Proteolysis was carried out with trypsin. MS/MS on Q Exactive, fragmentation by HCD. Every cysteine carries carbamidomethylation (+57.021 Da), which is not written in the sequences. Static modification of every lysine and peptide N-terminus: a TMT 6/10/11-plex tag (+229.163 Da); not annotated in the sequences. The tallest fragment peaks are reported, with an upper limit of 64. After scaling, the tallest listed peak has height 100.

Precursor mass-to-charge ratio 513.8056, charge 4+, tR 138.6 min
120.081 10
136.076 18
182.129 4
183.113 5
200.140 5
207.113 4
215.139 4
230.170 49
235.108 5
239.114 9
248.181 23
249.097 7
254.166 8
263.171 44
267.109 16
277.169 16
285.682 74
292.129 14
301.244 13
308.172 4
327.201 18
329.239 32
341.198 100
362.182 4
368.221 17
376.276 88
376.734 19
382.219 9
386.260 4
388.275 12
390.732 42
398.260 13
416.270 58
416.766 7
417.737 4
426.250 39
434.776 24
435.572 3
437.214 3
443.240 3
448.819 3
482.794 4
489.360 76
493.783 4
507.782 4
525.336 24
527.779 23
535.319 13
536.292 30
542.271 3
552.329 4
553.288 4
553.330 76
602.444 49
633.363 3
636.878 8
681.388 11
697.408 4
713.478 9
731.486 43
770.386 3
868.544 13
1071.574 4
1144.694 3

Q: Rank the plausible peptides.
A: VSHQVAYGLHELLK
Confidence in the match: near certain, 99%
Not ruled out: n/a

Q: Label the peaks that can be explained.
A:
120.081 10 n/a
136.076 18 Imm-Y
182.129 4 n/a
183.113 5 n/a
200.140 5 n/a
207.113 4 internal-AY-CO
215.139 4 n/a
230.170 49 cleaved tag
235.108 5 internal-AY
239.114 9 internal-HE-CO
248.181 23 n/a
249.097 7 internal-HE-H2O
254.166 8 n/a
263.171 44 n/a
267.109 16 internal-HE
277.169 16 b3++
285.682 74 n/a
292.129 14 internal-AYG
301.244 13 a1
308.172 4 internal-GLH
327.201 18 n/a
329.239 32 b1
341.198 100 b4++
362.182 4 n/a
368.221 17 n/a
376.276 88 y1
376.734 19 n/a
382.219 9 b5-NH3++
386.260 4 n/a
388.275 12 a2
390.732 42 b5++
398.260 13 b2-H2O
416.270 58 b2
416.766 7 n/a
417.737 4 b6-NH3++
426.250 39 b6++
434.776 24 y5++
435.572 3 n/a
437.214 3 internal-GLHE
443.240 3 n/a
448.819 3 n/a
482.794 4 n/a
489.360 76 y2
493.783 4 n/a
507.782 4 b7++
525.336 24 a3
527.779 23 b8-NH3++
535.319 13 b3-H2O
536.292 30 b8++
542.271 3 n/a
552.329 4 n/a
553.288 4 n/a
553.330 76 b3
602.444 49 y3
633.363 3 n/a
636.878 8 y9++
681.388 11 b4
697.408 4 n/a
713.478 9 y4-H2O
731.486 43 y4
770.386 3 n/a
868.544 13 y5
1071.574 4 b8
1144.694 3 n/a

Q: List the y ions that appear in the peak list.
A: y1, y2, y3, y4, y5 and y9.

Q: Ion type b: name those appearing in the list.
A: b1, b2, b3, b4, b5, b6, b7 and b8.